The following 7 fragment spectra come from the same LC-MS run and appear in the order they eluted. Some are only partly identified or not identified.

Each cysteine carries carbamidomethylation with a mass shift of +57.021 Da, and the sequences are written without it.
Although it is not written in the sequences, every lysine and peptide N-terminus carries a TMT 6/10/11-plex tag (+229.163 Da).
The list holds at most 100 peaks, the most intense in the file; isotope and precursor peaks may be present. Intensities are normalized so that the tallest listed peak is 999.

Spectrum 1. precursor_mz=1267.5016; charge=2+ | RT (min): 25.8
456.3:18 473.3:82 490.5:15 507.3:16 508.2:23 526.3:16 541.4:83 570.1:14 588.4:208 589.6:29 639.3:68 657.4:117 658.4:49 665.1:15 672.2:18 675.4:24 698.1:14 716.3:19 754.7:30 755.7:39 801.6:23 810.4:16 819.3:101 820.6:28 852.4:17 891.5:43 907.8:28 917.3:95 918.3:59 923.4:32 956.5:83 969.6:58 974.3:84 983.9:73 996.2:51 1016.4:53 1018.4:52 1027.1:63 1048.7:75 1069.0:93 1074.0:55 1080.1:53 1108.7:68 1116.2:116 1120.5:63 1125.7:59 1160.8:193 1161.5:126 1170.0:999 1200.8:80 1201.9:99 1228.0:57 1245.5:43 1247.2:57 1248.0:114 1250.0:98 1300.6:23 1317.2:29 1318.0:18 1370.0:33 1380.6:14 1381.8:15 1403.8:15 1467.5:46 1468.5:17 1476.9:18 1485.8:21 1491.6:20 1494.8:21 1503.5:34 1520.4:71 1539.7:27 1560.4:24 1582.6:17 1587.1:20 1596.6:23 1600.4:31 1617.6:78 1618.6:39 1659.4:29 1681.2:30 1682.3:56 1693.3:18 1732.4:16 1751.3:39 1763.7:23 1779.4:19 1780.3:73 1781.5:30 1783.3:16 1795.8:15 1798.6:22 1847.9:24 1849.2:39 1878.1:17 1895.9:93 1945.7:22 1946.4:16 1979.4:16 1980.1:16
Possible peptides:
1. QDDS[+79.9663]PSGASYGQDYDLS[+79.9663]PSR, probability 35%
2. QDDSPS[+79.9663]GASYGQDYDLS[+79.9663]PSR, probability 35%
3. QDDS[+79.9663]PSGASYGQDYDLSPS[+79.9663]R, probability 10%
4. QDDSPS[+79.9663]GASYGQDYDLSPS[+79.9663]R, probability 10%
Observed mass: 2532.989 Da
Peak assignments under the best match:
* 473.3 = b2
* 508.2 = y4-H2O
* 541.4 = y5-H3PO4
* 588.4 = b3
* 639.3 = y5
* 657.4 = b4-H3PO4
* 658.4 = b4-H3PO4 iso1
* 819.3 = y7-H3PO4
* 917.3 = y7
* 918.3 = y7 iso1
* 969.6 = b8-H3PO4
* 974.3 = y17++
* 1160.8 = y9
* 1300.6 = b10-NH3
* 1467.5 = y12
* 1468.5 = y12 iso1
* 1617.6 = b13
* 1618.6 = b13 iso1
* 1763.7 = b14-NH3
* 1895.9 = b15

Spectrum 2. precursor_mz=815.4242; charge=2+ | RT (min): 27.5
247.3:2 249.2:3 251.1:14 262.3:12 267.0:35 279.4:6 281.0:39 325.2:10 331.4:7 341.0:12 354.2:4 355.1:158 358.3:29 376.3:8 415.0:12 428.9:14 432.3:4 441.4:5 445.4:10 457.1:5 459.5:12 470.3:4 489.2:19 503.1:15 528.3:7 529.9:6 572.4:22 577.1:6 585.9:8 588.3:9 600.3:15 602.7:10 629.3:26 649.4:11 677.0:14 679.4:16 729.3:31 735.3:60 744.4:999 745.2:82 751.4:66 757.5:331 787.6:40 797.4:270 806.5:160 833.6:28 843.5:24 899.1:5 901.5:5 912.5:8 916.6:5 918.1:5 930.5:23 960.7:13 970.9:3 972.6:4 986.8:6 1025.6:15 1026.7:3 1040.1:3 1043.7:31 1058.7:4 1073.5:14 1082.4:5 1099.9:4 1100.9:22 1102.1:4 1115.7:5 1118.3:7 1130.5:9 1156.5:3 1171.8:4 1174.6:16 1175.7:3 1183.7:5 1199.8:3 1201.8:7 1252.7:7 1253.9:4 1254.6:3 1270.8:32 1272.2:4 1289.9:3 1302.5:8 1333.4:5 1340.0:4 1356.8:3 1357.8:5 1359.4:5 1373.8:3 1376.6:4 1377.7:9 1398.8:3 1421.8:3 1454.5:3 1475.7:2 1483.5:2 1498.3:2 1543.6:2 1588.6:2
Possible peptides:
1. QTLGTLSLGTS[+79.9663]SR, probability 70%
2. QTLGTLSLGTSS[+79.9663]R, probability 10%
3. QTLGTLSLGT[+79.9663]SSR, probability 10%
Observed mass: 1628.834 Da
Peak assignments under the best match:
* 358.3 = b1
* 572.4 = b3
* 629.3 = b4
* 806.5 = p-H2O++
* 843.5 = b6
* 930.5 = b7
* 1043.7 = b8
* 1100.9 = b9
* 1270.8 = b11-H3PO4

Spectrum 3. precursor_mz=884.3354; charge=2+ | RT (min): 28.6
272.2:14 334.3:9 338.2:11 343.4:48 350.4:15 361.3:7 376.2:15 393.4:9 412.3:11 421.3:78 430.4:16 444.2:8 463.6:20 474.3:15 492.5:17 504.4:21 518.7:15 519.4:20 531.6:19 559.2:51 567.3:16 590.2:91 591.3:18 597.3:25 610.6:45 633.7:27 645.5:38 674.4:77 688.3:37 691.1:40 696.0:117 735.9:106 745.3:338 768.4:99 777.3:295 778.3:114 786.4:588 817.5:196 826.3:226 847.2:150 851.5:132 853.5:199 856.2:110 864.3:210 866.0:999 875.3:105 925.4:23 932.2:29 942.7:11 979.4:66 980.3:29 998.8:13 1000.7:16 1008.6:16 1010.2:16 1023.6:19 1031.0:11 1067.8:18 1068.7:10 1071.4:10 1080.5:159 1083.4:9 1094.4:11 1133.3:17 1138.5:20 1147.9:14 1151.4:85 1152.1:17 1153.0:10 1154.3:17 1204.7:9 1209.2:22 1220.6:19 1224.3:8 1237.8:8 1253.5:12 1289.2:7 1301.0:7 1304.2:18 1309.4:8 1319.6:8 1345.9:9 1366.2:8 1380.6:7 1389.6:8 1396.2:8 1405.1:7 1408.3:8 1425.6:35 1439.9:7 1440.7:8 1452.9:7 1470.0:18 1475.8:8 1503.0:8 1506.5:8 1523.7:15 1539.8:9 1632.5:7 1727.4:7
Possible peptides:
1. ISEDAM[+15.9949]STAS[+79.9663]S[+79.9663]TY, probability 50%
2. ISEDAM[+15.9949]STAS[+79.9663]ST[+79.9663]Y, probability 25%
3. ISEDAM[+15.9949]STAS[+79.9663]STY[+79.9663], probability 5%
4. ISEDAM[+15.9949]STASS[+79.9663]T[+79.9663]Y, probability 5%
Observed mass: 1766.656 Da
Peak assignments under the best match:
* 343.4 = b1
* 519.4 = y4-H3PO4
* 559.2 = b3
* 590.2 = y5-H3PO4
* 591.3 = y5-H3PO4 iso1
* 674.4 = b4
* 688.3 = y5
* 691.1 = y6-H3PO4
* 745.3 = b5
* 864.3 = a6
* 875.3 = p-H2O++
* 925.4 = y8-H3PO4
* 979.4 = b7
* 980.3 = b7 iso1
* 1080.5 = b8
* 1151.4 = b9
* 1209.2 = y10

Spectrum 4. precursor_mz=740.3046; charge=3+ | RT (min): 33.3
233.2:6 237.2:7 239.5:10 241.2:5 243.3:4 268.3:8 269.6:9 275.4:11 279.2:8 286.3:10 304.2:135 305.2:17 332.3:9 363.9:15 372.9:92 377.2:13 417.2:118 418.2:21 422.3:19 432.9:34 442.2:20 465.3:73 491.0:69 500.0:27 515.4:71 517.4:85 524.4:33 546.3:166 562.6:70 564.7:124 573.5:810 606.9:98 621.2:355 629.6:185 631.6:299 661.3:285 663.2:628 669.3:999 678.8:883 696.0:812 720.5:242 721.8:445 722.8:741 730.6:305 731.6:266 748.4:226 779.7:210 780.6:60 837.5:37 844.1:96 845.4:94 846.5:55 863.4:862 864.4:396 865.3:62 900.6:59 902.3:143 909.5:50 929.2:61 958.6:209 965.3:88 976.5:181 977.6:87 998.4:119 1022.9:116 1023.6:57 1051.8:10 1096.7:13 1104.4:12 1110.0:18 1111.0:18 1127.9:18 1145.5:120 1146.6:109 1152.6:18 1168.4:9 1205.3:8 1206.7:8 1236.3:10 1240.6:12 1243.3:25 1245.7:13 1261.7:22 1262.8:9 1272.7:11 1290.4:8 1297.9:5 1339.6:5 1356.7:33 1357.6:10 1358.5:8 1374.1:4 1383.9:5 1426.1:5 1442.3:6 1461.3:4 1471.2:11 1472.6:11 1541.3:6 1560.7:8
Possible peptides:
1. TDASS[+79.9663]ASS[+79.9663]FLDSDELER, probability 40%
2. TDAS[+79.9663]SASS[+79.9663]FLDSDELER, probability 35%
3. TDAS[+79.9663]SAS[+79.9663]SFLDSDELER, probability 10%
4. TDASS[+79.9663]AS[+79.9663]SFLDSDELER, probability 10%
Observed mass: 2217.892 Da
Peak assignments under the best match:
* 304.2 = y2
* 372.9 = b6-H3PO4++
* 417.2 = y3
* 465.3 = b7++
* 500.0 = b8-H3PO4++
* 517.4 = b3
* 546.3 = y4
* 573.5 = b9-H3PO4++
* 629.6 = b10-H3PO4++
* 661.3 = y5
* 678.8 = b10++
* 748.4 = y6
* 779.7 = b12++
* 837.5 = b13++
* 845.4 = y7-H2O
* 846.5 = y7-H2O iso1
* 863.4 = y7
* 864.4 = y7 iso1
* 902.3 = b14++
* 909.5 = b15-H3PO4++
* 958.6 = b15++
* 976.5 = y8
* 977.6 = y8 iso1
* 998.4 = b8-H3PO4
* 1022.9 = b16++
* 1145.5 = b9-H3PO4
* 1146.6 = b9-H3PO4 iso1
* 1243.3 = b9

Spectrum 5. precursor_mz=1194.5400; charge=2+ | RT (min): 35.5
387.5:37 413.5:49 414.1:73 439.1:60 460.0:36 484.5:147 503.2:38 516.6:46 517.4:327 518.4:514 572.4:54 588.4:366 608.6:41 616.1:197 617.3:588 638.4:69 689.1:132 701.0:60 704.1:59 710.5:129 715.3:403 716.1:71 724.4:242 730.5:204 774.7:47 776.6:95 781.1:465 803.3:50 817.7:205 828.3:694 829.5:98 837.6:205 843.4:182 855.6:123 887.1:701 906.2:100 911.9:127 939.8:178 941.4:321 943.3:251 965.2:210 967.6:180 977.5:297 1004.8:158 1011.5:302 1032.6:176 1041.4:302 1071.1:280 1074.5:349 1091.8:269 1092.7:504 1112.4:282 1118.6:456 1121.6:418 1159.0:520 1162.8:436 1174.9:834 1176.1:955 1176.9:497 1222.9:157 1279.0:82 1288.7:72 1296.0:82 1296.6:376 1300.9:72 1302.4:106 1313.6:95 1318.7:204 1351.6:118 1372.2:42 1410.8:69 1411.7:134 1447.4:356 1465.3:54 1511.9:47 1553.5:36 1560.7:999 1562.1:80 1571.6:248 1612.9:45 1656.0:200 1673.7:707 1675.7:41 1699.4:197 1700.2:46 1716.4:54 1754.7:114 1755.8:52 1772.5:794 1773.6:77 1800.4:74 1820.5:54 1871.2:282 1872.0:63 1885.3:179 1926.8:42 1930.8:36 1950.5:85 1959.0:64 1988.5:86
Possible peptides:
1. TSVATQCDPEEIIVLSDS[+79.9663]D, probability 65%
2. TSVATQCDPEEIIVLS[+79.9663]DSD, probability 35%
Observed mass: 2387.065 Da
Peak assignments under the best match:
* 503.2 = y4
* 517.4 = b3
* 518.4 = y5-H3PO4
* 588.4 = b4
* 616.1 = y5
* 617.3 = y6-H3PO4
* 715.3 = y6
* 716.1 = y6 iso1
* 730.5 = y7-H3PO4
* 817.7 = b6
* 828.3 = y7
* 829.5 = y7 iso1
* 843.4 = y8-H3PO4
* 941.4 = y8
* 977.5 = b7
* 1074.5 = b8-H2O
* 1092.7 = b8
* 1296.6 = y11
* 1313.6 = y12-H3PO4
* 1318.7 = b10
* 1411.7 = y12
* 1560.7 = b12
* 1571.6 = y13
* 1673.7 = b13
* 1699.4 = y14

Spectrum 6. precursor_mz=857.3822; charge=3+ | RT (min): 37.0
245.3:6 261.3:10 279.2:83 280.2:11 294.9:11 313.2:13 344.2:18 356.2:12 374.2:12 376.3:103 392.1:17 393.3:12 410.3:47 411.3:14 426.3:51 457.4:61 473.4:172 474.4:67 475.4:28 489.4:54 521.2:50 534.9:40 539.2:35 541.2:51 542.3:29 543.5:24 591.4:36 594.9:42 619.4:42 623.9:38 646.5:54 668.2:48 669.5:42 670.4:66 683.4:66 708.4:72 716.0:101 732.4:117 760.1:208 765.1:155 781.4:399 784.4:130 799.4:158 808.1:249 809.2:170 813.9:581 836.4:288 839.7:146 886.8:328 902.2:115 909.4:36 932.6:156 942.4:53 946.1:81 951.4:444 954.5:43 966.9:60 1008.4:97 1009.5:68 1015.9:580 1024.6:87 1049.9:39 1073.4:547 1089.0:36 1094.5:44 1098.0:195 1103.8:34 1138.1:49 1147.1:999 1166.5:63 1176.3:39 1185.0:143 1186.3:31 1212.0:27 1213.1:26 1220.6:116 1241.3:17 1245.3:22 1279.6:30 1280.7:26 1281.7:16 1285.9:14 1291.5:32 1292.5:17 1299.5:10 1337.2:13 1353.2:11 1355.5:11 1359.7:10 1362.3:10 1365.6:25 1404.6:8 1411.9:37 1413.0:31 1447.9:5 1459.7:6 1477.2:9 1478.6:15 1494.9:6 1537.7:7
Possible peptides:
1. NLPS[+79.9663]DSQDLGQHGLEEDFM[+15.9949]L, probability 75%
2. NLPSDS[+79.9663]QDLGQHGLEEDFM[+15.9949]L, probability 25%
Observed mass: 2569.125 Da
Peak assignments under the best match:
* 279.2 = y2
* 426.3 = y3
* 457.4 = b2
* 541.2 = y4
* 646.5 = y11++
* 670.4 = y5
* 760.1 = y13++
* 799.4 = y6
* 836.4 = b5
* 886.8 = b14++
* 902.2 = b15-H3PO4++
* 951.4 = b15++
* 1008.4 = y18-H3PO4++
* 1015.9 = b16++
* 1073.4 = b17++
* 1098.0 = b18-H3PO4++
* 1166.5 = b8
* 1279.6 = b9
* 1280.7 = b9 iso1
* 1291.5 = y11
* 1292.5 = y11 iso1

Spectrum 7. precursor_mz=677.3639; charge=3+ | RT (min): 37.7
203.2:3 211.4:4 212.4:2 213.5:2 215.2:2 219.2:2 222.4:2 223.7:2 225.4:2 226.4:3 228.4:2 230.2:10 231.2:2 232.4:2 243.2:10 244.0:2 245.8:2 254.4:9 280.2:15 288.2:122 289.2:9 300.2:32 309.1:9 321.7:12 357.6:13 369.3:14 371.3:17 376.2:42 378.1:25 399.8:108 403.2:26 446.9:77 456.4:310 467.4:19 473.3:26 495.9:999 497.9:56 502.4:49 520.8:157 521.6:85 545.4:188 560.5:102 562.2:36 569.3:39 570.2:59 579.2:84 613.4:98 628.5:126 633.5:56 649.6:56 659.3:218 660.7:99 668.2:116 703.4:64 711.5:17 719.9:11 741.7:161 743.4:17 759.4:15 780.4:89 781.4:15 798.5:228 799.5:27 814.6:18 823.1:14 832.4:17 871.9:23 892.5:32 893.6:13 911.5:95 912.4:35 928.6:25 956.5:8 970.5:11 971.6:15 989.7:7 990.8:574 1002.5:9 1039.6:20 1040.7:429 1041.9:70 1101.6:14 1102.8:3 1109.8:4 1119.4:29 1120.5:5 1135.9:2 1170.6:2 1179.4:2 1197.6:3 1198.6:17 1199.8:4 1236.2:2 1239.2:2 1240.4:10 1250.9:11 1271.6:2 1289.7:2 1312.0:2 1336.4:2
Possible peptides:
1. SEVPVGLEPIS[+79.9663]PLDLR, probability 99%
Formula: C85[13C]4H150N20[15N]O30P
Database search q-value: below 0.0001
Observed mass: 2029.070 Da
Peak assignments:
* 288.2 = y2
* 399.8 = b6++
* 403.2 = y3
* 446.9 = y8-H3PO4++
* 456.4 = b7++
* 495.9 = y8++
* 520.8 = b8++
* 545.4 = b3
* 560.5 = y9++ or b9-H2O++
* 569.3 = b9++
* 613.4 = y5
* 660.7 = b11-H3PO4++
* 741.7 = b5
* 780.4 = y6
* 781.4 = y6 iso1
* 798.5 = b6
* 799.5 = b6 iso1
* 871.9 = b14++
* 892.5 = y8-H3PO4
* 911.5 = b7
* 912.4 = b7 iso1
* 928.6 = b15++
* 1040.7 = b8

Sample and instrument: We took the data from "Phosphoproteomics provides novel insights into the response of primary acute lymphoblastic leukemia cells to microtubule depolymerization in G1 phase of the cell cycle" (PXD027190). Sample species: Homo sapiens. RIPA lysis, FASP trypsin/LysC digestion, TMT10-plex labelling, TiO2 and Fe-NTA phosphopeptide enrichment, basic pH RP fractionation into 18 super-fractions, nanoLC C18, Orbitrap Fusion Lumos SPS-MS3. Sample conditions: strain: ALL-5 primary acute lymphoblastic leukemia cells; material: cells (G1 phase, elutriated); health: acute lymphoblastic leukemia; medium: Iscove's Modified Dulbecco's Medium with supplements; extract: phosphopeptide enriched (TiO2 and Fe-NTA). The digestion used trypsin. Spectra from Orbitrap Fusion Lumos. Low-resolution MS/MS; allow 0.5 m/z on fragment masses.